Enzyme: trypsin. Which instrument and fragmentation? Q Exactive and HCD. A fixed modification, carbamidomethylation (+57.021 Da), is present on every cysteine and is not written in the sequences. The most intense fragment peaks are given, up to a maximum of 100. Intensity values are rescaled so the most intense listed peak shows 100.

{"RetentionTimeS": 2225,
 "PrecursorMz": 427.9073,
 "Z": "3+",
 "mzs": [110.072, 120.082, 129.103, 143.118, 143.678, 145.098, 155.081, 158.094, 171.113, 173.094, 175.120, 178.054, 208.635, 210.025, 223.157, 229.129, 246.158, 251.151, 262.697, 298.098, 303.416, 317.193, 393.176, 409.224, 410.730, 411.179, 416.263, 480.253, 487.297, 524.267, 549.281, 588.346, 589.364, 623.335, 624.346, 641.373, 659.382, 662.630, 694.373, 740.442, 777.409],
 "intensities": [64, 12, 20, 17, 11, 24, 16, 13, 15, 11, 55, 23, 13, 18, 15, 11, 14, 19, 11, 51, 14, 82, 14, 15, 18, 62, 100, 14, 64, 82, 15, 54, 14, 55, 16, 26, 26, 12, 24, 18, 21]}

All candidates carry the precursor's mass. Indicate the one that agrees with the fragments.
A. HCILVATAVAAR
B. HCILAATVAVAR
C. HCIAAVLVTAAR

HCILVATAVAAR, labeled A.

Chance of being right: 99%
Ion assignments: Imm-H = 110.072 | int(VA-CO) = 143.118 | int(AT-CO) = 145.098 | int(AT-H2O) = 155.081 | y1-NH3 = 158.094 | int(VA) = 171.113 | int(AT) = 173.094 | y1 = 175.120 | y4++ = 208.635 | y2-NH3 = 229.129 | y2 = 246.158 | b2 = 298.098 | y3 = 317.193 | b3-H2O = 393.176 | b3 = 411.179 | y4 = 416.263 | y5 = 487.297 | b4 = 524.267 | y6 = 588.346 | b5 = 623.335 | y7-H2O = 641.373 | y7 = 659.382 | b6 = 694.373 | y8-H2O = 740.442 | b7-H2O = 777.409